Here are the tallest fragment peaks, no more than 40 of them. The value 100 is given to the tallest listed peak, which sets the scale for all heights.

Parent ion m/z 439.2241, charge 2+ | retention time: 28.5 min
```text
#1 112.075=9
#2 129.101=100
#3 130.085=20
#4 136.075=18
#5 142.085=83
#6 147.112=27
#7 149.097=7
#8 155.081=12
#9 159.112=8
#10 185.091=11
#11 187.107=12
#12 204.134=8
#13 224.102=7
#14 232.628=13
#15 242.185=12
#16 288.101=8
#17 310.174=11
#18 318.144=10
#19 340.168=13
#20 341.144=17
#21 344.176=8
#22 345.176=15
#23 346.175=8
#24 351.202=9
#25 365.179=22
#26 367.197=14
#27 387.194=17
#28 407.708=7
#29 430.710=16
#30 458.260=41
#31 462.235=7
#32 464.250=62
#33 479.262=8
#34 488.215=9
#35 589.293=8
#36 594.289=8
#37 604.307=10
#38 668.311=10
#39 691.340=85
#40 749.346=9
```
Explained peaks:
y1 +K 147.112
y2 +G 204.134
y3 +F 351.202
y4 +Q 479.262
y5 +D 594.289
y6 +P 691.340
y6 2+ 346.175
y1-H2O 129.101
y1-NH3 130.085
y2-NH3 187.107
y4-NH3 462.235
a1 159.112
precursor-NH3 2+ 430.710
PDQ internal 341.144
PDQF internal 488.215
Leading candidate: K(+58.01)PDQFGK
Chance of being right: 75%
Precursor neutral mass: 876.434 Da

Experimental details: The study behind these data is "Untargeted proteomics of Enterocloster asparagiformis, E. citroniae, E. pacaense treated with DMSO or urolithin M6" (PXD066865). Recorded for this sample: material: cell lysate; treatment: vehicle (DMSO); time: 4 h. Proteins were subjected to digestion with trypsin. Run on Orbitrap Fusion.